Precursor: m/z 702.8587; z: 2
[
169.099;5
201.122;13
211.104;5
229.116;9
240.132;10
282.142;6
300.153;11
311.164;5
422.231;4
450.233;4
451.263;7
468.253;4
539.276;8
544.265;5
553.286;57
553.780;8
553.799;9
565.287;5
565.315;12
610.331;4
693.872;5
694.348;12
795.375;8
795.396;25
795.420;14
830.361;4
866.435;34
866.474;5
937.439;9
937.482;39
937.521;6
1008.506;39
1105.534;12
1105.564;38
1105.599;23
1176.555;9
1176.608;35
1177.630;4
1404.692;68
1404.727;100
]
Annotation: y3 +YLR = 451.263, y4 +N = 565.315, y5 +E = 694.348, y6 +T = 795.396, y7 +A = 866.435, y8 +A = 937.482, y9 +A = 1008.506, y10 +P = 1105.564, y10²⁺ = 553.286, y11 +A = 1176.608, b2 +EV = 229.116, b3 +A = 300.153, b5 +PA = 468.253, b6 +A = 539.276, b7 +A = 610.331, b2-H2O = 211.104, b3-H2O = 282.142, b5-H2O = 450.233, b10-NH3 = 937.439, a2 = 201.122, internal APA = 240.132
First choice: EVAPAAATENYLR
Match confidence: 99%
PTMs: none
Elemental formula: C61H97N17O21
Error: -1.2 ppm
Explained intensity: 56%
Bonds covered: 9 of 12
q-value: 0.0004

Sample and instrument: Sample details: organism: Mycobacterium bovis BCG; medium: Sauton medium; extract: SDS-PAGE gel band, in-gel trypsin digest. Cleavage enzyme: trypsin. For these measurements the instrument was TripleTOF 5600.